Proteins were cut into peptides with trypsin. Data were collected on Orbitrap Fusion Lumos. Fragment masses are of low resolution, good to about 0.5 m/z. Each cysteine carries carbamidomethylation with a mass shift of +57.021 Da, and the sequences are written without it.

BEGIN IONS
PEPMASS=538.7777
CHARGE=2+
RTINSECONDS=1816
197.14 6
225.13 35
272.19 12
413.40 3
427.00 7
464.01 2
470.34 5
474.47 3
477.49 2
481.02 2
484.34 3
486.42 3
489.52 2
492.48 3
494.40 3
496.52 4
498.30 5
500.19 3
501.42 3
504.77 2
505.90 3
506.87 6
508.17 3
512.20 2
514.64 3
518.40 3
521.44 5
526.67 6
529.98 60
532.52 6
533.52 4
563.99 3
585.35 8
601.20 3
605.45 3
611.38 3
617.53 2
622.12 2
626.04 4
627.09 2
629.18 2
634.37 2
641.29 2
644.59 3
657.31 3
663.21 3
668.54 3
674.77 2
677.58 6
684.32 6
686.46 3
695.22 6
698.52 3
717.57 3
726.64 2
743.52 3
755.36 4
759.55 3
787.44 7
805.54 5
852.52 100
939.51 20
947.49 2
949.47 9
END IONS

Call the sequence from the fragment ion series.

With a charge of 2+, the precursor at m/z 538.7777 amounts to 1075.541 Da as a neutral molecule.

The y series goes from the C-terminus, and its starting value is water plus a proton (19.018):
y2 272.19: +253.17 = a gap that fits P + R (order open)
y4 498.30: +226.11 = a gap that fits E + P, or L/I + L/I (order open)
y5 585.35: +87.05 = S
y6 684.32: +98.97 = V
y7 755.36: +71.04 = A
y8 852.52: +97.16 = P
y9 939.51: +86.99 = S
From the last y ion up to MH+: 137.04 = H

b series, N-terminal residue first, counted from a proton (1.007):
b2 225.13: +224.12 = a gap that fits H + S (order open)
b? 805.54: +580.41 = an unresolved gap
Beyond the last b ion, up to the whole peptide (MH+, less water): 253.00 = a gap that fits P + R (order open)

Combined: HSPAVS{226.11}{253.17}. These steps give only the mass of each gap.

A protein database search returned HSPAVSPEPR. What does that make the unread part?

226.11 Da is PE, whose residues add up to 226.095.
253.17 Da is PR, whose residues add up to 253.154.
The whole peptide comes to 1075.541 Da, against 1075.541 measured.

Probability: 99%
Peak annotations: a2 (197.14); b2 (225.13); y2 (272.19); y4 (498.30); prec-H2O(2+) (529.98); y5 (585.35); y6 (684.32); y7 (755.36); b8-H2O (787.44); b8 (805.54); y8 (852.52); y9 (939.51)